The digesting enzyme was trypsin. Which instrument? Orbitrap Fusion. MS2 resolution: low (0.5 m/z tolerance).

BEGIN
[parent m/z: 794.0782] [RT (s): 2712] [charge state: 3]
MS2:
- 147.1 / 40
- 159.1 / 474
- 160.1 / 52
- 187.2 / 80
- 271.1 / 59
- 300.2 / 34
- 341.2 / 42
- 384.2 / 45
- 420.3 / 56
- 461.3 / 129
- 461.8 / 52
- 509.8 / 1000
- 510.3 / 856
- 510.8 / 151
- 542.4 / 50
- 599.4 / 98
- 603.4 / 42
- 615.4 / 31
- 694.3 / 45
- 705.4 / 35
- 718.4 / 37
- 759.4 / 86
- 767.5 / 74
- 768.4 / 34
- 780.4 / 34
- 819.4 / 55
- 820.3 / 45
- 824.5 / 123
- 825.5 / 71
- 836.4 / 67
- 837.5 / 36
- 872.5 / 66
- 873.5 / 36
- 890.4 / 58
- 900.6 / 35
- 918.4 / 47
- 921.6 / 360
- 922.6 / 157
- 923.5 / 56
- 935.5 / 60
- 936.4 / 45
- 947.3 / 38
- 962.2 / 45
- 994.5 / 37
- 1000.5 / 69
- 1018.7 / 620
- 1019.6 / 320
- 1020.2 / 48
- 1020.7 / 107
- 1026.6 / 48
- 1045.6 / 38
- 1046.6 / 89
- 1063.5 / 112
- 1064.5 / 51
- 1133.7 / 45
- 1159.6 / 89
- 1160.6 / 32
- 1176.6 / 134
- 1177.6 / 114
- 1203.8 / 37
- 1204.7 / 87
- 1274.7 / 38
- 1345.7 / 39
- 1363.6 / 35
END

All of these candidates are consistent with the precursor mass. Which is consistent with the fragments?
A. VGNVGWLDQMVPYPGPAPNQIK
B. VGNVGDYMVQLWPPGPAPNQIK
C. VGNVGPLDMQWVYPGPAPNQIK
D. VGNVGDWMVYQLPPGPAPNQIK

B; VGNVGDYMVQLWPPGPAPNQIK. Compare the matched b and y ions: 10 for A, 18 for B, 11 for C and 12 for D.

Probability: 99%
Peak assignments:
y1: 147.1
y5: 599.4
y5^2+: 300.2
y7: 767.5
y7^2+: 384.2
y8: 824.5
y9: 921.6
y9^2+: 461.3
y10: 1018.7
y10^2+: 509.8
y11: 1204.7
b3: 271.1
b6: 542.4
b7: 705.4
b8: 836.4
b9: 935.5
b10: 1063.5
b11: 1176.6
b8-NH3: 819.4
b9-NH3: 918.4
b10-H2O: 1045.6
b11-NH3: 1159.6
b12-NH3: 1345.7
y19-H2O^2+ or b10-NH3: 1046.6
W immonium: 159.1
y7 isotope: 768.4
y8 isotope: 825.5
b8 isotope: 837.5
y9 isotope: 922.6
b9 isotope: 936.4
y10 isotope: 1019.6
b10 isotope: 1064.5
b11-NH3 isotope: 1160.6
b11 isotope: 1177.6